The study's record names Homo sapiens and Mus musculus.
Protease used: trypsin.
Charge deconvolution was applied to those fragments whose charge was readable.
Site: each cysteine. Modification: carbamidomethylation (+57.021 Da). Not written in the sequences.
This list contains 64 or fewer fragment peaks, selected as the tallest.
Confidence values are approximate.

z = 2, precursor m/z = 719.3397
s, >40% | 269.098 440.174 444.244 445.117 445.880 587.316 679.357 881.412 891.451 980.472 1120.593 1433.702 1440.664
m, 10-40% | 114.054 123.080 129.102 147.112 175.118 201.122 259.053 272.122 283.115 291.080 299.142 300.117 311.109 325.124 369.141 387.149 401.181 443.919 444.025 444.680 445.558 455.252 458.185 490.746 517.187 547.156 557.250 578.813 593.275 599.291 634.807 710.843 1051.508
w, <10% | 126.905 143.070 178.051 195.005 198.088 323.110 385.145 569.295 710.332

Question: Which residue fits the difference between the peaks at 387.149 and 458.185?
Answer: Peak-to-peak difference 71.036; matches alanine (A), residue mass 71.037.

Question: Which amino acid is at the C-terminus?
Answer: R = arginine.

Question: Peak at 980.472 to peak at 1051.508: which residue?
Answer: They sit 71.036 apart, and that matches alanine (A) (residue mass 71.037).

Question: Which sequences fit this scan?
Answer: (+42.01)-AEGSAVSDPQHAAR
ID confidence: confident
Could also be: none found

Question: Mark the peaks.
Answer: 114.054 b1 | 175.118 y1 | 272.122 a3 | 300.117 b3 | 369.141 b4-H2O | 387.149 b4 | 440.174 b5-H2O | 458.185 b5 | 490.746 y9^2 | 557.250 b6 | 679.357 y6 | 710.332 parent-H2O^2 | 881.412 y8 | 980.472 y9 | 1051.508 y10

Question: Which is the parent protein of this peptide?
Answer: Gigaxonin (GAN, Q9H2C0, Homo sapiens), residues 2 to 15 (shared; other genes: 1).

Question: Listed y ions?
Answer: y1, y6, y8, y9 and y10.